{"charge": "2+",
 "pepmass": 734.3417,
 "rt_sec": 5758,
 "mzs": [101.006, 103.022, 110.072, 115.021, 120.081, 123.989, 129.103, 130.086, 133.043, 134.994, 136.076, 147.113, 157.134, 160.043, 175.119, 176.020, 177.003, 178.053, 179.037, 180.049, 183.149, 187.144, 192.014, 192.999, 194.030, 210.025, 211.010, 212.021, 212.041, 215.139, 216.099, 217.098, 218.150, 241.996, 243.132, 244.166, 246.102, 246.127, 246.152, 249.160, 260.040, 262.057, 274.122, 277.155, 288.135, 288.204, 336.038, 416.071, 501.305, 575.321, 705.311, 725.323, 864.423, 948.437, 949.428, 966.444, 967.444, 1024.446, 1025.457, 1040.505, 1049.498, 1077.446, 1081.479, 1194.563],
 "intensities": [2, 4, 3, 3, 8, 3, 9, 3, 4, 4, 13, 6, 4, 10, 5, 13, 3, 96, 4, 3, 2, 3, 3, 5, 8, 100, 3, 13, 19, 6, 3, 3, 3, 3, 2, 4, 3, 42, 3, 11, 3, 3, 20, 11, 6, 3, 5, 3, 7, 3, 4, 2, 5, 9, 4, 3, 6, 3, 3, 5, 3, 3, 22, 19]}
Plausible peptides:
* C(cam)ILGC(cam)MGTGTELR 0.99
Calculated mass: 1466.6680 Da
Precursor error: +0.6 ppm
Protein's organism: Drosophila melanogaster
Order not fixed by the main ion series: C1-I2, M6-T8, G9-E11
Assignments: y1 (175.12); y2 (288.20); y5 (575.32); y8 (864.42); y9 (1024.45); y10 (1081.48); y11 (1194.56); b2 (274.12); a1 (133.04); a2 (246.13); int. GTG (216.10); y9 isotope (1025.46)

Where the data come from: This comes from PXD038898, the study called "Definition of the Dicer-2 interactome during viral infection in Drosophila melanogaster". The sample is from Drosophila melanogaster. Sample details: material: whole adult flies; extract: anti-GFP immunoprecipitate. The enzyme used for digestion was trypsin. Which instrument? Q Exactive.